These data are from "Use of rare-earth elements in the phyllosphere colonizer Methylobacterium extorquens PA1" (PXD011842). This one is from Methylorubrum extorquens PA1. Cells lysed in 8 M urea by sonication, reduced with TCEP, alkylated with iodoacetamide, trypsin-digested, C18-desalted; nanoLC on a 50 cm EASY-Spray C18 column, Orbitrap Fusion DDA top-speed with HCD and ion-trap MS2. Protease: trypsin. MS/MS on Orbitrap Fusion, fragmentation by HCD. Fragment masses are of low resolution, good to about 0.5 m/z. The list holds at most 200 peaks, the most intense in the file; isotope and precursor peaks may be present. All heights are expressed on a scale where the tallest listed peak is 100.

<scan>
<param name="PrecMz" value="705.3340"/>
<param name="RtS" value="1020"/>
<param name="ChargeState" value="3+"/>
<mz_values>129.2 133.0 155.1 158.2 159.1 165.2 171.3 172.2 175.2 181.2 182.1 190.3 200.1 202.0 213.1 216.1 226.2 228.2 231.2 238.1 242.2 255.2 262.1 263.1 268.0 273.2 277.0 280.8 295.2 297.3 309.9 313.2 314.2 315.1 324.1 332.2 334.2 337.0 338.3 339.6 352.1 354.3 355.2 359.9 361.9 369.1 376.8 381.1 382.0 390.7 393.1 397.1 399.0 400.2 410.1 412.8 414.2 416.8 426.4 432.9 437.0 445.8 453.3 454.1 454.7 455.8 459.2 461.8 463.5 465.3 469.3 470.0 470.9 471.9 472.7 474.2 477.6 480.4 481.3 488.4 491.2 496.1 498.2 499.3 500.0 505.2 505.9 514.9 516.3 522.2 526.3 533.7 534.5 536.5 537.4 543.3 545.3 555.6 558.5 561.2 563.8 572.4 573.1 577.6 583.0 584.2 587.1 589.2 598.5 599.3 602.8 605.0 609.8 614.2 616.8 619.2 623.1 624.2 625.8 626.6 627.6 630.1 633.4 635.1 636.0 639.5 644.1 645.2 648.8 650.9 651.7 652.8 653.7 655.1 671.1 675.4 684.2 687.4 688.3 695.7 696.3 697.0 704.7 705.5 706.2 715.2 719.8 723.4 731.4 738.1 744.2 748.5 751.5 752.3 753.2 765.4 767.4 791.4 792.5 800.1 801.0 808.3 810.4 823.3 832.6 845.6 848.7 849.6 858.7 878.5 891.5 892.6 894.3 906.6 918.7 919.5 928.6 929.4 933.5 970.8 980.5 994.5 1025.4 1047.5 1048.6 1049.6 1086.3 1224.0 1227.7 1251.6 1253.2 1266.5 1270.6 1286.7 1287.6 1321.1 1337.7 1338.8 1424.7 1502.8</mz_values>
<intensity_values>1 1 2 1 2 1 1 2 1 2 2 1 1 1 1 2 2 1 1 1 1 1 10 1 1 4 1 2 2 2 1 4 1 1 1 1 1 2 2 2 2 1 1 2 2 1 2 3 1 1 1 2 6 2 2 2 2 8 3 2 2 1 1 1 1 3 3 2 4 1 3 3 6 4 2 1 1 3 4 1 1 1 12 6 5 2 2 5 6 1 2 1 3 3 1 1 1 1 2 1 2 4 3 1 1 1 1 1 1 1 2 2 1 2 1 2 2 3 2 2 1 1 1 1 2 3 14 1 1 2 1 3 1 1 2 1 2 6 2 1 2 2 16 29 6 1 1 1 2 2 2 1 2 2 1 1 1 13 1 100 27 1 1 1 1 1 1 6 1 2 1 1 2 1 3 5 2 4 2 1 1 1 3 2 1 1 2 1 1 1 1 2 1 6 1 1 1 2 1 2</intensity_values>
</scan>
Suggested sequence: SGNTGVPGASPAAEGNKNQDSR
Match probability: 99%
Formula: C83H136N30O35
Intensity explained: 30%
Bond coverage: 8 of 21
Precursor neutral mass: 2112.980 Da
Specificity: one end was not made by the enzyme
Order taken from the database: S1-N3, T4-G5, G8-A9, P11-N18, Q19-D20, S21-R22
Fragment matches:
  262.1 y2
  416.8 b5
  498.2 b6-H2O
  505.2 y4
  516.3 b6
  644.1 y12^2
  687.4 y13^2
  751.5 y15^2
  800.1 y16^2
  849.6 y17^2
  928.6 y19^2
  1286.7 y12
  1287.6 y12 isotope